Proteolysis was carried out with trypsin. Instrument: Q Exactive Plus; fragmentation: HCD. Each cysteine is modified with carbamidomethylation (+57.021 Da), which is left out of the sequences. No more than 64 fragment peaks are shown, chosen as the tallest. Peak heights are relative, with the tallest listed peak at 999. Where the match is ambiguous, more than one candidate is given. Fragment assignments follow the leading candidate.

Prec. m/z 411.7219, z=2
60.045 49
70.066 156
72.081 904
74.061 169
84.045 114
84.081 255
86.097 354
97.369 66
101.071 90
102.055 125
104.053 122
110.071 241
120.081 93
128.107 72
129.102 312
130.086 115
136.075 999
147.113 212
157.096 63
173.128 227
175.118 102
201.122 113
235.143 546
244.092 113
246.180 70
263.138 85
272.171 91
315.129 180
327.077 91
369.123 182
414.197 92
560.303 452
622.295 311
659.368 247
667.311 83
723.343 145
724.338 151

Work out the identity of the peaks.
y(1)+ at 147.11 | y(2)+ at 246.18 | y(5)+ at 560.30 | y(6)+ at 659.37 | b(2)+ at 263.14 | y(1)-H2O+ at 129.10 | y(1)-NH3+ at 130.09 | a(2)+ at 235.14 | NE internal at 244.09 | NEA internal at 315.13 | VNEA internal at 414.20 | Imm-V at 72.08 | Imm-E-H2O at 84.05 | Imm-K-NH3 at 84.08 | Imm-E at 102.06 | Imm-Y at 136.08

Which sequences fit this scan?
YVNEAVK [0.90]

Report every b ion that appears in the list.
b2.

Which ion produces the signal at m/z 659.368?
m/z 659.368 is labelled y(6)+, which refers to the last 6 residues (VNEAVK), charge 1+.

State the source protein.
Rho guanine nucleotide exchange factor 11 (ARHGEF11, O15085), residues 919 to 925.

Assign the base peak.
The identity of the m/z 136.075 peak is Imm-Y: the immonium ion of tyrosine.